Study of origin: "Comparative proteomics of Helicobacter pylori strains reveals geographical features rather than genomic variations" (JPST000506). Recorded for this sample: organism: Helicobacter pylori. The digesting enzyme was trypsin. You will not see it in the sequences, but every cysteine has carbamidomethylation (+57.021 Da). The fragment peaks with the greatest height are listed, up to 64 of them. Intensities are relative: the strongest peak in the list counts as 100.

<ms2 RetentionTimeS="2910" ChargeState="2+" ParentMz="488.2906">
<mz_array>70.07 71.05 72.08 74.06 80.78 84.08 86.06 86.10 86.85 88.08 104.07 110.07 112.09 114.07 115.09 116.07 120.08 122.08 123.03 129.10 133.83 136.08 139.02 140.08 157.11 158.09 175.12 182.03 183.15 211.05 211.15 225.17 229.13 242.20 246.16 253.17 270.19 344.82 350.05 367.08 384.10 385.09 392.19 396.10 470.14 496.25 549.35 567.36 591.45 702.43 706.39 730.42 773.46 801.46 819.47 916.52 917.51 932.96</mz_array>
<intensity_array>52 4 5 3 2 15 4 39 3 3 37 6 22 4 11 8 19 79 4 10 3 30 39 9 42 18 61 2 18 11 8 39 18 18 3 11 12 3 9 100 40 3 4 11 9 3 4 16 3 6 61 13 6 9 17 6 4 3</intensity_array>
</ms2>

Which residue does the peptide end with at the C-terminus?
Arginine, i.e. R.

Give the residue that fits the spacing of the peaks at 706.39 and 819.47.
The two peaks differ by 113.08; this matches leucine or isoleucine (L/I), residue mass 113.08.

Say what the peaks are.
70.07 is imm. P; 86.10 is imm. L/I; 112.09 is imm. R-NH3; 136.08 is imm. Y; 157.11 is y1-H2O; 158.09 is y1-NH3; 175.12 is y1; 229.13 is y2-NH3; 242.20 is a2; 246.16 is y2; 253.17 is b2-NH3; 270.19 is b2; 496.25 is y4; 549.35 is b5-H2O; 567.36 is b5; 702.43 is a6; 706.39 is y6; 730.42 is b6; 801.46 is b7; 819.47 is y7

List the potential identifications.
RIPISYAR (near certain)

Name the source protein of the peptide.
Protein translocase subunit SecY (secY, O25879, Helicobacter pylori), residues 229 to 236.

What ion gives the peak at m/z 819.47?
The peak at m/z 819.47 is the ion y7, which here means the last 7 residues (IPISYAR), charge 1+.

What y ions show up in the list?
y1, y2, y4, y6 and y7.